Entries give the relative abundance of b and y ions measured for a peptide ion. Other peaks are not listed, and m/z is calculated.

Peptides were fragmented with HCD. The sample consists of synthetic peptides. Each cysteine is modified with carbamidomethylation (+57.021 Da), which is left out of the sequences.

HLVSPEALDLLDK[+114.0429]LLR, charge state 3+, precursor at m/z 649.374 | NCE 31
[175.1190, 28] (y1)
[251.1503, 26] (b2)
[288.2030, 28] (y2)
[367.6952, 33] (b7(2+))
[401.2871, 14] (y3)
[424.2372, 20] (b8(2+))
[436.2716, 13] (y6(2+))
[437.2507, 15] (b4)
[481.7507, 10] (b9(2+))
[492.8137, 16] (y7(2+))
[538.2928, 11] (b10(2+))
[606.8691, 13] (y9(2+))
[643.4250, 23] (y4)
[663.3461, 38] (b6)
[734.3832, 74] (b7)
[755.4354, 24] (y12(2+))
[758.4519, 100] (y5)
[847.4672, 11] (b8)
[848.4856, 18] (y14(2+))
[871.5359, 79] (y6)
[962.4942, 77] (b9)
[984.6201, 26] (y7)
[1075.5782, 28] (b10)
[1099.6470, 59] (y8)

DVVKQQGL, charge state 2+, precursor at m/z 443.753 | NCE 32
[132.1019, 33] (y1)
[189.1234, 38] (y2)
[215.1026, 87] (b2)
[314.1711, 8] (b3)
[317.1819, 10] (y3)
[445.2405, 20] (y4)
[570.3246, 9] (b5)
[573.3355, 90] (y5)
[672.4039, 100] (y6)
[698.3832, 5] (b6)
[755.4046, 7] (b7)

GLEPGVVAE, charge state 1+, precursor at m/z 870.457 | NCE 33
[148.0604, 4] (y1)
[171.1128, 15] (b2)
[219.0975, 6] (y2)
[300.1554, 9] (b3)
[318.1660, 7] (y3)
[454.2296, 11] (b5)
[553.2980, 44] (b6)
[571.3086, 100] (y6)
[652.3665, 21] (b7)

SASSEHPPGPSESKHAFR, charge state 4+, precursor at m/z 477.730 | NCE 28
[159.0764, 21] (b2)
[175.1190, 2] (y1)
[246.1084, 1] (b3)
[265.6453, 10] (y4(2+))
[373.2088, 6] (y6(2+))
[393.2245, 5] (y3)
[404.8755, 1] (y11(3+))
[437.2264, 14] (y12(3+))
[482.9128, 8] (y13(3+))
[525.9269, 2] (y14(3+))
[529.7725, 4] (y9(2+))
[530.2834, 13] (y4)
[554.9376, 11] (y15(3+))
[558.2833, 4] (y10(2+))
[583.9483, 100] (y16(3+))
[599.2420, 1] (b6)
[606.8096, 19] (y11(2+))
[607.6273, 13] (y17(3+))
[655.3360, 73] (y12(2+))
[658.3784, 1] (y5)
[723.8655, 3] (y13(2+))
[745.4104, 2] (y6)
[788.3868, 1] (y14(2+))

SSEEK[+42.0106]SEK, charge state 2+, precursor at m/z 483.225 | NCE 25
[147.1128, 34] (y1)
[175.0713, 43] (b2)
[276.1554, 5] (y2)
[304.1139, 3] (b3)
[363.1874, 23] (y3)
[396.1927, 5] (y6(2+))
[439.7087, 37] (y7(2+))
[533.2930, 19] (y4)
[662.3356, 54] (y5)
[791.3781, 100] (y6)
[878.4102, 19] (y7)

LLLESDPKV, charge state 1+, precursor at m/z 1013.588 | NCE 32
[227.1754, 23] (b2)
[246.1812, 12] (y2)
[340.2595, 11] (b3)
[343.2340, 100] (y3)
[458.2609, 5] (y4)
[469.3021, 7] (b4)
[545.2930, 10] (y5)
[556.3341, 1] (b5)
[671.3610, 13] (b6)
[674.3356, 6] (y6)
[787.4196, 8] (y7)
[896.5088, 1] (b8)
[900.5037, 2] (y8)

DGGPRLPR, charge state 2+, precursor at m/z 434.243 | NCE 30
[173.0557, 4] (b2)
[175.1190, 8] (y1)
[230.0771, 2] (b3)
[272.1717, 7] (y2)
[319.7085, 1] (y5(2+))
[348.2192, 2] (y6(2+))
[376.7299, 100] (y7(2+))
[385.2558, 5] (y3)
[483.2310, 3] (b5)
[596.3151, 4] (b6)
[693.3679, 2] (b7)

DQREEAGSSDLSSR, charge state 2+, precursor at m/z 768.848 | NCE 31
[175.1190, 2] (y1)
[462.2671, 16] (y4)
[711.3344, 100] (y13(2+))
[751.3581, 2] (y7)
[808.3795, 2] (y8)
[879.4166, 4] (y9)
[960.4017, 4] (b9)
[1075.4287, 10] (b10)
[1137.5018, 2] (y11)

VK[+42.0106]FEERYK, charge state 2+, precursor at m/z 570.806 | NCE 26
[147.1128, 11] (y1)
[270.1812, 53] (b2)
[310.1761, 4] (y2)
[417.2496, 3] (b3)
[466.2773, 10] (y3)
[521.2719, 43] (y7(2+))
[546.2922, 3] (b4)
[595.3198, 11] (y4)
[724.3624, 15] (y5)
[831.4359, 4] (b6)
[871.4308, 100] (y6)
[994.4993, 3] (b7)

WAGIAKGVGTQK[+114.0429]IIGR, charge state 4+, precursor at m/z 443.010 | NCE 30
[175.1190, 11] (y1)
[229.6579, 2] (y4(2+))
[232.1404, 42] (y2)
[258.1237, 11] (b2)
[315.1452, 3] (b3)
[345.2245, 100] (y3)
[350.7269, 6] (y5(2+))
[414.7561, 2] (y6(2+))
[420.7400, 1] (b9(2+))
[428.2292, 1] (b4)
[458.3085, 75] (y4)
[465.2800, 3] (y7(2+))
[471.2638, 4] (b10(2+))
[485.6316, 3] (y13(3+))
[493.7907, 2] (y8(2+))
[504.6387, 3] (y14(3+))
[528.3177, 5] (y15(3+))
[535.2931, 12] (b11(2+))
[543.3250, 3] (y9(2+))
[571.8356, 3] (y10(2+))
[635.8831, 5] (y11(2+))
[671.4017, 8] (y12(2+))
[700.4464, 20] (y5)
[727.9437, 1] (y13(2+))
[756.4545, 3] (y14(2+))
[828.5050, 2] (y6)
[929.5527, 1] (y7)
[986.5742, 3] (y8)
[1069.5789, 2] (b11)

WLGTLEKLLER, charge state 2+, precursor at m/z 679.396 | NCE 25
[175.1190, 16] (y1)
[300.1707, 34] (b2)
[304.1616, 7] (y2)
[357.1921, 8] (b3)
[417.2456, 9] (y3)
[458.2398, 10] (b4)
[501.3031, 5] (y8(2+))
[529.8138, 97] (y9(2+))
[571.3239, 3] (b5)
[586.3559, 43] (y10(2+))
[658.4246, 18] (y5)
[700.3665, 5] (b6)
[787.4672, 27] (y6)
[828.4614, 5] (b7)
[900.5513, 20] (y7)
[941.5455, 5] (b8)
[1001.5990, 8] (y8)
[1054.6295, 3] (b9)
[1058.6205, 100] (y9)
[1171.7045, 7] (y10)
[1183.6721, 11] (b10)

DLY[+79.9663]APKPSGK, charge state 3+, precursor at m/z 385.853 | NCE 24
[147.1128, 2] (y1)
[194.6132, 5] (y4(2+))
[204.1343, 2] (y2)
[229.1183, 5] (b2)
[291.1663, 2] (y3)
[307.1870, 19] (y6(2+))
[342.7056, 16] (y7(2+))
[388.2191, 23] (y4)
[464.2204, 100] (y8(2+))
[472.1479, 2] (b3)
[516.3140, 3] (y5)
[520.7625, 5] (y9(2+))
[543.1851, 2] (b4)
[613.3668, 19] (y6)
[684.4039, 2] (y7)

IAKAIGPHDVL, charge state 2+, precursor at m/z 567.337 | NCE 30
[132.1019, 7] (y1)
[185.1284, 19] (b2)
[231.1703, 5] (y2)
[313.2234, 15] (b3)
[384.2605, 32] (b4)
[394.7425, 9] (b8(2+))
[452.2560, 100] (b9(2+))
[475.2769, 47] (y9(2+))
[483.2562, 7] (y4)
[497.3446, 20] (b5)
[501.7902, 45] (b10(2+))
[510.7955, 30] (y10(2+))
[554.3661, 4] (b6)
[580.3090, 12] (y5)
[637.3304, 38] (y6)
[750.4145, 27] (y7)
[788.4777, 5] (b8)
[821.4516, 38] (y8)
[903.5047, 6] (b9)
[949.5466, 22] (y9)
[1020.5837, 11] (y10)

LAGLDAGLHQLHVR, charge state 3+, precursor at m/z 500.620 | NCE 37
[175.1190, 45] (y1)
[185.1284, 48] (b2)
[242.1499, 33] (b3)
[274.1874, 21] (y2)
[395.2275, 67] (y6(2+))
[411.2463, 40] (y3)
[451.7696, 11] (y7(2+))
[470.2609, 1] (b5)
[480.2803, 24] (y8(2+))
[515.7989, 61] (y9(2+))
[524.3303, 52] (y4)
[573.3123, 35] (y10(2+))
[598.3195, 3] (b7)
[629.8544, 10] (y11(2+))
[652.3889, 86] (y5)
[658.3651, 43] (y12(2+))
[663.3699, 3] (b13(2+))
[693.8837, 29] (y13(2+))
[789.4478, 100] (y6)
[902.5319, 16] (y7)
[959.5533, 48] (y8)
[976.5211, 4] (b10)
[1030.5905, 22] (y9)
[1145.6174, 28] (y10)